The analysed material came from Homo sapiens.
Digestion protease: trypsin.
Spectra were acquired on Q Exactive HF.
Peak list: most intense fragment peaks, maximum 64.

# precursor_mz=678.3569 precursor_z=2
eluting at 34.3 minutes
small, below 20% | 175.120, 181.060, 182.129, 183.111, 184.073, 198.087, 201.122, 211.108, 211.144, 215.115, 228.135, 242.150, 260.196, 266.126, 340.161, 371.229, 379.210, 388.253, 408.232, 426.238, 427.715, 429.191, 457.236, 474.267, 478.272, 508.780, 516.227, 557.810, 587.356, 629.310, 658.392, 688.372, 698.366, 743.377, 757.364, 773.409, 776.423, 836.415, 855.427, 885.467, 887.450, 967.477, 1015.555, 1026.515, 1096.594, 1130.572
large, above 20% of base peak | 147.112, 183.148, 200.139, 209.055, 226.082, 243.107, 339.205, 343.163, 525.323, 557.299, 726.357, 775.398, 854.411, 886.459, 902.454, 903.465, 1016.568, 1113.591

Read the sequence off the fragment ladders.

For precursor m/z 678.3569 and charge 2+: neutral mass 1354.699 Da.

Starting from water plus a proton (19.018), the y series reads from the C-terminus:
y1 147.112: +128.094 = K
y2 260.196: +113.084 = L/I
y3 388.253: +128.057 = Q
y4 525.323: +137.070 = H
y5 688.372: +163.049 = Y
y6 775.398: +87.026 = S
y7 903.465: +128.067 = Q
y8 1016.568: +113.103 = L/I
How far from the last y ion to MH+? 339.14 = unidentified residues

b series read N-terminus first; origin at a proton (1.007):
b2 243.107: +242.100 = maybe N + Q; order not shown
b3 340.161: +97.054 = P

Together the steps give [242.100 Da]PLQSYHQLK, with each open stretch written as its mass. Each L may be isoleucine.

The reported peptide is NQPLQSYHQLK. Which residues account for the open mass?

Gap 242.100 -> NQ (242.102)
Peptide mass: 1354.699 Da (calculated).

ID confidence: 99%
Peak annotations:
147.112: y1
183.148: internal PL-CO
211.144: internal PL
215.115: a2
226.082: b2-NH3
242.150: internal LQ
243.107: b2
260.196: y2
340.161: b3
371.229: y3-NH3
379.210: y6-H2O(2+)
388.253: y3
508.780: y8(2+)
525.323: y4
557.299: y9(2+)
688.372: y5
726.357: internal PLQSYH
775.398: y6
885.467: y7-H2O
886.459: y7-NH3
903.465: y7
1016.568: y8
1096.594: y9-NH3
1113.591: y9